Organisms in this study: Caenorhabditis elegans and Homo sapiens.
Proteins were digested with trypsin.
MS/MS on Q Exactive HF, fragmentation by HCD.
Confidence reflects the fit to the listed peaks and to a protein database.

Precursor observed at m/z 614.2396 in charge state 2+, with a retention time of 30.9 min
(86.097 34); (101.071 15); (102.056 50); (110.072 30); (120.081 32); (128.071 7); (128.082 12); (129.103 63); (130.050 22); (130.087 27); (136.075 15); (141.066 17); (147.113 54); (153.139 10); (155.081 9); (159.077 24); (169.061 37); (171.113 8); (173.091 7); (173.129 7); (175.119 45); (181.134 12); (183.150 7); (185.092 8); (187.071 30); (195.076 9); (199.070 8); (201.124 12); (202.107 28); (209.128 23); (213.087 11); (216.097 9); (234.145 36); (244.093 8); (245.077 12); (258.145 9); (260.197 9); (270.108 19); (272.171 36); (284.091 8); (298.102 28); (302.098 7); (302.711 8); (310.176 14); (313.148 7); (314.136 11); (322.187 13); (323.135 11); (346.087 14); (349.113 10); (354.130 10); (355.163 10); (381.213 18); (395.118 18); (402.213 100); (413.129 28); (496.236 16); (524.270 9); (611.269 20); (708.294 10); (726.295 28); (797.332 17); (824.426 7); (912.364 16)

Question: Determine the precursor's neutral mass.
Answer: Using (m/z − 1.00728) × 2, the mass is 1226.465 Da.

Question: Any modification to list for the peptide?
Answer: Modifications to report: none.

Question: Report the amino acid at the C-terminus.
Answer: K (lysine).

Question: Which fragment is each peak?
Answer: [(147.113, "y1"), (234.145, "y2"), (381.213, "y3"), (496.236, "y4"), (611.269, "y5"), (726.295, "y6"), (797.332, "y7"), (912.364, "y8"), (187.071, "b2"), (129.103, "y1-H2O"), (130.087, "y1-NH3"), (169.061, "b2-H2O"), (298.102, "b3-H2O"), (413.129, "b4-H2O"), (102.056, "a1"), (159.077, "a2"), (302.098, "internal GED"), (346.087, "internal DDD"), (120.081, "F immonium")]

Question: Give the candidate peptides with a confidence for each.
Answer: EGEDADDDFSK, 99%